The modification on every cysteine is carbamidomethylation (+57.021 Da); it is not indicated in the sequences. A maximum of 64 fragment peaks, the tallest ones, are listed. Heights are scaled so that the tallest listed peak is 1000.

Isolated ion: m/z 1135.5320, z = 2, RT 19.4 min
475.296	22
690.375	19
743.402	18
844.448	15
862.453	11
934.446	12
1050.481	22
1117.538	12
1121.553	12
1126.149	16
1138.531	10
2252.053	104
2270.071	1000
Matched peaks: y5 (475.296), y8 (690.375), y10 (934.446), b9 (862.453), b8-H2O (743.402), b9-H2O (844.448)
Sequence: ATLISSSTTEETDEDGSAGATVK
P(correct): 0.60
Lower-ranked matches: n/a
Observed mass: 2269.049 Da

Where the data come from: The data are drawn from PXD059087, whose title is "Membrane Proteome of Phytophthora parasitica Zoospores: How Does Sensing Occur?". The origin of the sample is Phytophthora nicotianae. The sample: material: zoospore flagella membrane fraction; time: zoospore stage; medium: V8 liquid medium, then 2% water agar for 7 days, zoospores released in water; extract: membrane-enriched (Mem-PER), SDS-PAGE gel band in-gel tryptic digest. The protease used was trypsin. The measurements were made on timsTOF Pro.